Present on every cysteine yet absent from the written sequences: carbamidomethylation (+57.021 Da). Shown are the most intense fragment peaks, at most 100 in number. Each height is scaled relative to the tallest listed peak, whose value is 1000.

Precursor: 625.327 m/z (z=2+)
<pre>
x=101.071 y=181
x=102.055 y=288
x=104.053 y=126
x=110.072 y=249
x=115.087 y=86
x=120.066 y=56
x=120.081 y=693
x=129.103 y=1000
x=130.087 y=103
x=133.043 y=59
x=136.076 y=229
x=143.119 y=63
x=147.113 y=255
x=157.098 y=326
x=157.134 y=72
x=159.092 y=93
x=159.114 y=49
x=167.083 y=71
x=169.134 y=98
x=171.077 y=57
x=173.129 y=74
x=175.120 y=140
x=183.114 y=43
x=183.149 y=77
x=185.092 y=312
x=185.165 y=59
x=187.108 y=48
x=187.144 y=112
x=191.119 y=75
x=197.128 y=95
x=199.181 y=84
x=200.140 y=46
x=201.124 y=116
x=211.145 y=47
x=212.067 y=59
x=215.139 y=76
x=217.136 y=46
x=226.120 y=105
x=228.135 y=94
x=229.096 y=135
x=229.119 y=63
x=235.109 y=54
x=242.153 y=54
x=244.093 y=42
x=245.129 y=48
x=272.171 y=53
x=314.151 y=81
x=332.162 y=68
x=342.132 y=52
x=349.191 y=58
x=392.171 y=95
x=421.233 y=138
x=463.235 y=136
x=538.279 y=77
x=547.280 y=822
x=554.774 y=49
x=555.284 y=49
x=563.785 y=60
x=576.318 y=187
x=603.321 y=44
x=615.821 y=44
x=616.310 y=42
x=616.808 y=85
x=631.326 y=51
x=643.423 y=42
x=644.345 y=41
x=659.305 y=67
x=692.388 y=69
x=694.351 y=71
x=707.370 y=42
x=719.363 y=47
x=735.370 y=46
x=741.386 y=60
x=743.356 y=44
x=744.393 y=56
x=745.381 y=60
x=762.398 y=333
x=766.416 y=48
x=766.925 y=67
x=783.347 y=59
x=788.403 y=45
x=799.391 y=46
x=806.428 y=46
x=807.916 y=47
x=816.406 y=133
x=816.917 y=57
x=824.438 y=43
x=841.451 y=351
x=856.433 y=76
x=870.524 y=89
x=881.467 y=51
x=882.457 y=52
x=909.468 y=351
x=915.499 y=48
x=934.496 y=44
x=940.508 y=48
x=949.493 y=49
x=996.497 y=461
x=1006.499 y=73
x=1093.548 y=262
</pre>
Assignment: GVPSFWLNAMK (prob. 0.99)
PTMs: none | Explained intensity: 52% | Bonds covered: 8 of 10 | Observed mass: 1248.639 Da
Peak assignments: 104.053 [immonium M], 120.081 [immonium F], 129.103 [a2], 130.087 [y1-NH3], 147.113 [y1], 157.098 [b2], 159.092 [immonium W], 167.083 [internal PS-H2O], 169.134 [internal VP-CO], 185.092 [internal PS], 197.128 [internal VP], 200.140 [internal LN-CO], 228.135 [internal LN], 235.109 [internal SF], 332.162 [y3-NH3], 349.191 [y3], 463.235 [y4], 538.279 [y9-H2O(2+)], 547.280 [y9(2+)], 576.318 [y5], 616.808 [prec-NH3(2+)], 631.326 [internal PSFWL], 762.398 [y6], 909.468 [y7], 996.497 [y8], 1093.548 [y9]

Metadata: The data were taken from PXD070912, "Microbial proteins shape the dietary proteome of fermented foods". The sample: material: tempeh; extract: SDS lysate, S-Trap tryptic peptides. Protein digestion was performed with trypsin. The peptide ions were fragmented by HCD; the mass spectrometer was Orbitrap Exploris 480.